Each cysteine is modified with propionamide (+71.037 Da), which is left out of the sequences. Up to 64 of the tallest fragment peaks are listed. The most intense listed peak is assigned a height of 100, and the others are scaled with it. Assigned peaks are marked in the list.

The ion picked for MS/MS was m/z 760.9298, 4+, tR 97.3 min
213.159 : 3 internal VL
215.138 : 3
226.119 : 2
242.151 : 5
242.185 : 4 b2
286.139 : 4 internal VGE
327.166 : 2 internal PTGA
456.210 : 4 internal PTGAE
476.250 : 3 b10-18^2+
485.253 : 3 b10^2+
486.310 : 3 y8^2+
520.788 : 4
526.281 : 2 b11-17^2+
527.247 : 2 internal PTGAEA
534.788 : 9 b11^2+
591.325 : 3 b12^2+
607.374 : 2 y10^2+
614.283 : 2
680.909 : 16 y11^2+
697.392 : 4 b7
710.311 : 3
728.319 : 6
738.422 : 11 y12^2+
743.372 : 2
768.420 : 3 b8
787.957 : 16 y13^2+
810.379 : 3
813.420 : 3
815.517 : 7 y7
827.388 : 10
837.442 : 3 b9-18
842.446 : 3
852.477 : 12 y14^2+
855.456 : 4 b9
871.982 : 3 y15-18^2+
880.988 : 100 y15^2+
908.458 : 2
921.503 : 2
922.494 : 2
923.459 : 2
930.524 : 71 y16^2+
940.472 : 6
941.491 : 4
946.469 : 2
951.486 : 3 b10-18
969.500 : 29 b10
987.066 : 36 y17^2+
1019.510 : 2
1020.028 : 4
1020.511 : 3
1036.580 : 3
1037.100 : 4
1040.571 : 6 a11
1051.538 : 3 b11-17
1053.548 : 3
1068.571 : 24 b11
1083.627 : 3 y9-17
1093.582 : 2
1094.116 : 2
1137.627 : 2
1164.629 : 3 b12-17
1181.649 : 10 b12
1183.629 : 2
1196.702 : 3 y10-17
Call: KIPTGAEASNVLVGEVDFLERPIIAFVR
How sure: 0.99
Chemical formula: C139H226N36O40; Theoretical neutral mass: 3039.6757 Da; Mass error: +4.7 ppm; Share of listed intensity explained: 81%; Bonds covered: 15 of 27; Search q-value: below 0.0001; Protein's organism: Homo sapiens; Neutral mass: 3039.690 Da

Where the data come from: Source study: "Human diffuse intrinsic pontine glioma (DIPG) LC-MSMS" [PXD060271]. Sample: Homo sapiens. Digestion of the proteins employed trypsin. Instrument: Q Exactive HF (fragmentation by HCD).